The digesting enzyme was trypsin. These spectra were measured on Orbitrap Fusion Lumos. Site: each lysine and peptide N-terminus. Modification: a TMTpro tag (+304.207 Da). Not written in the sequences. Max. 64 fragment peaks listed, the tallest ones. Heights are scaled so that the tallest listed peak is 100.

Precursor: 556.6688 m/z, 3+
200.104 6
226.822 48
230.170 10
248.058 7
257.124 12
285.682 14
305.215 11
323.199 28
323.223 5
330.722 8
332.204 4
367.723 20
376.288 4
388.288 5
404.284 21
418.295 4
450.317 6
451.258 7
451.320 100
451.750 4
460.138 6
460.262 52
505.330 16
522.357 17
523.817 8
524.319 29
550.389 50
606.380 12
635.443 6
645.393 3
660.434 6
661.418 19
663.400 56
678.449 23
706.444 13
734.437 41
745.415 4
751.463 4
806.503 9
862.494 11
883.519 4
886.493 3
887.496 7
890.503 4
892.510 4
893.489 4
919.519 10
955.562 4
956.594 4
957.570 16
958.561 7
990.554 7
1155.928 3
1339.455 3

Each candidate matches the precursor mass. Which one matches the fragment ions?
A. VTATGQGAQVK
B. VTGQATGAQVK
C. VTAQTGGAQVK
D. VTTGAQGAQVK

D fits best. Count of matched b and y ions: 10 for A, 9 for B, 9 for C and 12 for D.

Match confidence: near certain, 99%
Assigned peaks: y1 at 451.320, b4 at 663.400, y2 at 550.389, b5 at 734.437, y3 at 678.449, b1 at 404.284, y3-NH3 at 661.418, b2 at 505.330, a5 at 706.444, b3 at 606.380, internal GAQ at 257.124, tag ion at 305.215, b6 at 862.494, b7 at 919.519, y5 at 806.503, b8 at 990.554, y3-H2O at 660.434, internal AQ at 200.104, a1 at 376.288, b4-H2O at 645.393